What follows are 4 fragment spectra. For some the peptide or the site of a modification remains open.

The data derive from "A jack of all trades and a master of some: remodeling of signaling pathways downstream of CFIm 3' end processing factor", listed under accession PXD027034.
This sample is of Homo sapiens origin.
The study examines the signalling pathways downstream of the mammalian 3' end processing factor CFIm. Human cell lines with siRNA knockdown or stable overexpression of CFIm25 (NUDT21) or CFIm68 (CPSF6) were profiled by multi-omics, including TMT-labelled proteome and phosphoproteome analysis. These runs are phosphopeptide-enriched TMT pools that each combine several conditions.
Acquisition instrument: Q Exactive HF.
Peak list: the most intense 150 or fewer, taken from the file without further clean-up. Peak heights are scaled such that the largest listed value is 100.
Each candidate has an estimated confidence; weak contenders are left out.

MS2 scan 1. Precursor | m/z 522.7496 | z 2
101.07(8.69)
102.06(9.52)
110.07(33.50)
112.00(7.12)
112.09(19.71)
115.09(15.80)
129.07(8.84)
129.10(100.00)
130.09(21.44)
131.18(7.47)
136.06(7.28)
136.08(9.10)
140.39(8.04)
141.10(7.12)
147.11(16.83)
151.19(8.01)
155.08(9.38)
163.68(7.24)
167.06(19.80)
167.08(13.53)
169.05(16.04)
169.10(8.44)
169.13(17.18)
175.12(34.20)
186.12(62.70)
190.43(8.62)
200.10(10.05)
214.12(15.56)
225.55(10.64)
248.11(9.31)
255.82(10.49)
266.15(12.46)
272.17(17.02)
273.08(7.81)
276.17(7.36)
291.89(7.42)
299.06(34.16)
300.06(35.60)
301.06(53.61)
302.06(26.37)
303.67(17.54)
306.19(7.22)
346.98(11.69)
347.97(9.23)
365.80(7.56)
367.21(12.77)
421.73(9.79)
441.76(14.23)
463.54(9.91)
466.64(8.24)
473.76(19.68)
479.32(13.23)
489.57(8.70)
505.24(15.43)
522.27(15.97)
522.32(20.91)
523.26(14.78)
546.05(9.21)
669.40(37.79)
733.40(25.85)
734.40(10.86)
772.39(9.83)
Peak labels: -
Peptide matches: no confident match

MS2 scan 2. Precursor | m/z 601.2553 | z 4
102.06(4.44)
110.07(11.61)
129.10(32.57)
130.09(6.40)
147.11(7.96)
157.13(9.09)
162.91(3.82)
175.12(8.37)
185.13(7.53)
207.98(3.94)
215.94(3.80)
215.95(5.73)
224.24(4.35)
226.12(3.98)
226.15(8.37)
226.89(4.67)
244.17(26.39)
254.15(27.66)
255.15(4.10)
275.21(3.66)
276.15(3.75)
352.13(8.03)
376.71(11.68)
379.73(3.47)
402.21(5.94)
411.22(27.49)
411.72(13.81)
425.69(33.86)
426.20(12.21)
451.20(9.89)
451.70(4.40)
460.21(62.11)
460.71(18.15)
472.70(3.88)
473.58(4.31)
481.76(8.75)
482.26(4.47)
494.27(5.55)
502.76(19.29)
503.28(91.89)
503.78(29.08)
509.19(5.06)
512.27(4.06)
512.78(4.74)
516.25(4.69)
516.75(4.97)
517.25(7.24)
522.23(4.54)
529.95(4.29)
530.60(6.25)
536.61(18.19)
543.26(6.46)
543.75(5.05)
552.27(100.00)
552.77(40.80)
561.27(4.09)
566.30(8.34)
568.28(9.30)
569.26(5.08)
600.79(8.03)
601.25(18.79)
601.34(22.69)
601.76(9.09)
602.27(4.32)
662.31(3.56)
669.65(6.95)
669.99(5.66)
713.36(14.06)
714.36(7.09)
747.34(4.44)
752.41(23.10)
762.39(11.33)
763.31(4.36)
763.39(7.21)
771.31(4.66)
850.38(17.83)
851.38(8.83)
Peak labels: -
Peptide matches: none found

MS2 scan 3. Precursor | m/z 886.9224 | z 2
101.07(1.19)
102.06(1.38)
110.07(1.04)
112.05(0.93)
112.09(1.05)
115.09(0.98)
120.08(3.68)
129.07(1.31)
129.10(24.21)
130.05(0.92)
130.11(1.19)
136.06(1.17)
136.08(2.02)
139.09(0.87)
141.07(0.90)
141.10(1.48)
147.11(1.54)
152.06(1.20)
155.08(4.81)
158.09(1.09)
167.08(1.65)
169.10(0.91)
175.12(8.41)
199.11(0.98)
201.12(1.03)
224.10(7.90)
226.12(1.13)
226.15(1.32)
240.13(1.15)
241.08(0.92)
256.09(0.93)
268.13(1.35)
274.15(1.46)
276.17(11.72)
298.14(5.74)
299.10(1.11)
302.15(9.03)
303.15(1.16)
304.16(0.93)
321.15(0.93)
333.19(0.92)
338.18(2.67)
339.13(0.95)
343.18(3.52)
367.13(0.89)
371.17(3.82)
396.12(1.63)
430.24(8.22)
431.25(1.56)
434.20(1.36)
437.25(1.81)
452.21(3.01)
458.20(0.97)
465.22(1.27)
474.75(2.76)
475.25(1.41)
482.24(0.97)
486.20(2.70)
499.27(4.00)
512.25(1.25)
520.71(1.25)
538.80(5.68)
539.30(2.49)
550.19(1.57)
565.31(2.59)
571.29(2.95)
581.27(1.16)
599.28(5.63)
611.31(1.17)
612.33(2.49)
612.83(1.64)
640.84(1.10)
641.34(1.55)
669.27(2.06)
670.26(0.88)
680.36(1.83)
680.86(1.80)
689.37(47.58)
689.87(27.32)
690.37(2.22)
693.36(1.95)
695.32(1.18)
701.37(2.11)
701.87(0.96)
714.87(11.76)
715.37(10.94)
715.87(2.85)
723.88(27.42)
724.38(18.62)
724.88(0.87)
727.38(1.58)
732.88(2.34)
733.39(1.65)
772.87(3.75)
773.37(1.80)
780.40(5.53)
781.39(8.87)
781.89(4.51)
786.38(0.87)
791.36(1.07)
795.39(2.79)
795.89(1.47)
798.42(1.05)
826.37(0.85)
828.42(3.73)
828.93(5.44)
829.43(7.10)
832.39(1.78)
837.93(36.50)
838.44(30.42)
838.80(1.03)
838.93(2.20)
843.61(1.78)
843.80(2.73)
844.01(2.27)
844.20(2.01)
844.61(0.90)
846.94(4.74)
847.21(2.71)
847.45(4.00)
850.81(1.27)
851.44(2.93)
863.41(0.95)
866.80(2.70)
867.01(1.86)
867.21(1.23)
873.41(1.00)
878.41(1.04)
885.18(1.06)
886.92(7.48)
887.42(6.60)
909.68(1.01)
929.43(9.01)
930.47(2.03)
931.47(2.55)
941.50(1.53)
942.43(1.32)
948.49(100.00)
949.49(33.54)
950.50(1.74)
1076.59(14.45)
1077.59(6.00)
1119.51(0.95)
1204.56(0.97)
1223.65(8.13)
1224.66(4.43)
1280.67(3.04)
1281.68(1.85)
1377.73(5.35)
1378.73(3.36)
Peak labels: -
Peptide matches: unassigned

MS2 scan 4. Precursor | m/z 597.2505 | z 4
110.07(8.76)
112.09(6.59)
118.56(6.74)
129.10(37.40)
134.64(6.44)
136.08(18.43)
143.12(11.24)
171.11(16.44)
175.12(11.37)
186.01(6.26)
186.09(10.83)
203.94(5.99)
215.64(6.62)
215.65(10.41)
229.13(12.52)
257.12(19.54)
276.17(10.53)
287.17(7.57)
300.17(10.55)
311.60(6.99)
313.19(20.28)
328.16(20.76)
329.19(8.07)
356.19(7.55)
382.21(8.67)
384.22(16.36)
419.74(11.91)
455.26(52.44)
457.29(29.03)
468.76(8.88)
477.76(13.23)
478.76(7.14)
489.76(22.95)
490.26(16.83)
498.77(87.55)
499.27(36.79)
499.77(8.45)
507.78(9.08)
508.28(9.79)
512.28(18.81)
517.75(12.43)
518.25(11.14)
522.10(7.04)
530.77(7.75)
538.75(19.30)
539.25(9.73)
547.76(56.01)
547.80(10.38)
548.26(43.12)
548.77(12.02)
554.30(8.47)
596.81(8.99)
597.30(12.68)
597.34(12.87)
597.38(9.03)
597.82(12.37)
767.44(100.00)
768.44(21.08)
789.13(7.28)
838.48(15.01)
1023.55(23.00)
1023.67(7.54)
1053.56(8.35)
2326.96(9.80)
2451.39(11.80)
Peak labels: -
Peptide matches: not identified